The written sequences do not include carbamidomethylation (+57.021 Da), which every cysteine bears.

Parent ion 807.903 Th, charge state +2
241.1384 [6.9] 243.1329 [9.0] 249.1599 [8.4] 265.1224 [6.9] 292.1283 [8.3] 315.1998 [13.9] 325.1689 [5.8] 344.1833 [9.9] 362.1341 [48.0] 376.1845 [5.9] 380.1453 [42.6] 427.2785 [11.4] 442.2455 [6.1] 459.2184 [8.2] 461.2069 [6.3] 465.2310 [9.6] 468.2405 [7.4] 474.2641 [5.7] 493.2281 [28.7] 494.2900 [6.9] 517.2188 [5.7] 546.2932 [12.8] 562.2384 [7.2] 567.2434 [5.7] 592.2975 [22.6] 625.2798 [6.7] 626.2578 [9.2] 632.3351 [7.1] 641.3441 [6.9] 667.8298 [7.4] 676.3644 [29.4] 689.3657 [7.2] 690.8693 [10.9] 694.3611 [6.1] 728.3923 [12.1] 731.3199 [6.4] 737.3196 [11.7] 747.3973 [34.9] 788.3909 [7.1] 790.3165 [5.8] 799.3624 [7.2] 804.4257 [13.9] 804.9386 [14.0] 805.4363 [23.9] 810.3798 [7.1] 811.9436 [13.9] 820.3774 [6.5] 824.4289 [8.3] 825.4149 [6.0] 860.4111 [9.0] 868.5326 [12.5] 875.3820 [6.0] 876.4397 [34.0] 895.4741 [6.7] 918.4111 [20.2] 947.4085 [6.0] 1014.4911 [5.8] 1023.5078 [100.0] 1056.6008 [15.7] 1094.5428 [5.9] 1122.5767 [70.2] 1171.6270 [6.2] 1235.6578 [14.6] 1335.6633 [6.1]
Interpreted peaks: 676.3644 y7; 747.3973 y8 +A; 876.4397 y9 +E; 1023.5078 y10 +F; 1122.5767 y11 +V; 1235.6578 y12 +I; 380.1453 b3 +DTY; 493.2281 b4 +I; 592.2975 b5 +V; 362.1341 b3-18; 465.2310 a4; 376.1845 internal VFE
Top hit: DTYIVFEASNASGIK (90%)
Elemental formula: C72H111N17O25
Monoisotopic mass: 1613.7937 Da
Explained intensity: 49%
Backbone bonds with an ion: 6 of 14
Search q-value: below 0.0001
Order not fixed by the main ion series: D1-Y3, S9-K15

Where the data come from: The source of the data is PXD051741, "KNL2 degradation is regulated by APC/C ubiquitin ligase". Sample: Arabidopsis thaliana. Experimental condition: extract: IgG bead affinity purification, in-gel tryptic digest. Digestion: trypsin. The data come from maXis.